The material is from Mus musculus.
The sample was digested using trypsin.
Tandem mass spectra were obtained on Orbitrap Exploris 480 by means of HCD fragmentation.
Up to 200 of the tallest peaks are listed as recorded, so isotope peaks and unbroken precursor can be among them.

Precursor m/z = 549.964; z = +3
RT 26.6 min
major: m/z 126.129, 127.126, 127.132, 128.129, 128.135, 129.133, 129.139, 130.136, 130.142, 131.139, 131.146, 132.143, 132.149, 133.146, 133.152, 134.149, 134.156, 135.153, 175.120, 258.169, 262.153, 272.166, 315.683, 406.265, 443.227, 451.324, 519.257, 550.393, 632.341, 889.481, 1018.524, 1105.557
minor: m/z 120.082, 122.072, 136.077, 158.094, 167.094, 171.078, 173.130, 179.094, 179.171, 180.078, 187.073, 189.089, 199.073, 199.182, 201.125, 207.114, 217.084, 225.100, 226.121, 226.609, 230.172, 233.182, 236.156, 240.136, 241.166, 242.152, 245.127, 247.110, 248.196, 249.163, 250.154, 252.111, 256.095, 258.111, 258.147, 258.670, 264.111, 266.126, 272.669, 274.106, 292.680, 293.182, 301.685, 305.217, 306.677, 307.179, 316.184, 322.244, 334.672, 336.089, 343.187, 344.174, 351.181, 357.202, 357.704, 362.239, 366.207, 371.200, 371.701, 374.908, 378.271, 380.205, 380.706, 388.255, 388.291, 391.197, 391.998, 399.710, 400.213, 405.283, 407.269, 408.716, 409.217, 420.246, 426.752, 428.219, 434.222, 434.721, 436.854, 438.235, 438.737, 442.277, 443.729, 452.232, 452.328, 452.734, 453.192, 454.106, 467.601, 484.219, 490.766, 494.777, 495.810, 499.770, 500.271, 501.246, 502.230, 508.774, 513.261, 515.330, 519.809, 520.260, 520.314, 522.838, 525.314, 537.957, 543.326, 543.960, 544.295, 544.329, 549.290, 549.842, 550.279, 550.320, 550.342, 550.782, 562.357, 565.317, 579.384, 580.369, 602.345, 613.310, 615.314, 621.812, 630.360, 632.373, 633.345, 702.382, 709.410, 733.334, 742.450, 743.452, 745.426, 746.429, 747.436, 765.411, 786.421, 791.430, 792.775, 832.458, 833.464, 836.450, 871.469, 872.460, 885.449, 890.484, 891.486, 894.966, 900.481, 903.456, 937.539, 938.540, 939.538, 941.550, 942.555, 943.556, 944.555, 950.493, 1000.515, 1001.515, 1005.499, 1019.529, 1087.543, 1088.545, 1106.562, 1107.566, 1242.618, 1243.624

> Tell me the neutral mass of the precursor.
Neutral mass = 3 × (m/z − 1.00728) = 1646.870 Da.

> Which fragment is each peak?
135.153 reporter ion, 127.126 reporter ion, 131.139 reporter ion, 132.143 reporter ion, 128.129 reporter ion, 406.265 b1, 889.481 y8, 130.136 reporter ion, 133.146 reporter ion, 632.341 y5, 443.227 b6-H2O++, 134.149 reporter ion, 129.133 reporter ion, 131.146 reporter ion, 519.257 y4, 132.149 reporter ion, 134.156 reporter ion, 133.152 reporter ion, 128.135 reporter ion, 129.139 reporter ion, 130.142 reporter ion, 126.129 reporter ion, 272.166 b2++, 315.683 b3++, 262.153 y2, 127.132 reporter ion, 1018.524 y9, 1105.557 y10, 175.120 y1, 543.326 b2, 890.484 y8 M+1, 452.232 b6++, 305.217 cleaved tag, 832.458 y7, 1106.562 y10 M+1, 745.426 y6, 306.677 b3-H2O++, 1019.529 y9 M+1, 380.205 b4++, 408.716 b5++, 633.345 y5 M+1, 443.729 b6-H2O++ M+1, 391.197 y3, 371.200 b4-H2O++, 502.230 y4-NH3, 217.084 SE internal, 499.770 b7-H2O++, 399.710 b5-H2O++, 158.094 y1-NH3, 245.127 y2-NH3, 452.734 b6++ M+1, 272.669 b2++ M+1, 380.706 b4++ M+1, 307.179 b3-H2O++ M+1, 409.217 b5++ M+1, 189.089 SE-CO internal, 891.486 y8 M+2, 1000.515 y9-H2O, 1107.566 y10 M+2, 500.271 b7-H2O++ M+1, 544.329 b2 M+1, 520.260 y4 M+1, 515.330 a2, 508.774 b7++, 1087.543 y10-H2O, 407.269 b1 M+1, 543.960 prec-H2O+++, 746.429 y6 M+1, 1088.545 y10-H2O M+1, 225.100 HS internal, 630.360 b3, 240.136 GSL-H2O internal, 400.213 b5-H2O++ M+1, 833.464 y7 M+1, 615.314 y5-NH3, 316.184 b3++ M+1, 173.130 SL-CO internal, 871.469 y8-H2O, 274.106 SEG internal, 1242.618 y11, 885.449 b6-H2O, 371.701 b4-H2O++ M+1, 378.271 a1, 242.152 LQ internal, 201.125 SL internal, 525.314 b2-H2O, 256.095 SEG-H2O internal, 621.812 y11++, 187.073 EG internal, 199.073 SE-H2O internal, 903.456 b6, 501.246 y4-H2O, 258.111 QE internal, 544.295 prec-H2O+++ M+1, 872.460 y8-NH3, 1001.515 y9-H2O M+1, 258.147 GSL internal, 565.317 b8++, 747.436 y6 M+2, 1243.624 y11 M+1

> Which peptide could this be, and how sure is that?
#1 (tmtpro)-THSEGSLLQESR	99%

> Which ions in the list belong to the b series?
b1, b2, b3, b4, b5, b6, b7 and b8.

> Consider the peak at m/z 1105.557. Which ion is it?
The ion observed at m/z 1105.557 is y10. It represents the last 10 residues (SEGSLLQESR), charge 1+.

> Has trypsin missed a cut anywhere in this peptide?
No.

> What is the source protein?
Regulator of G-protein signaling 3 (Rgs3, Q9DC04), residues 710 to 721.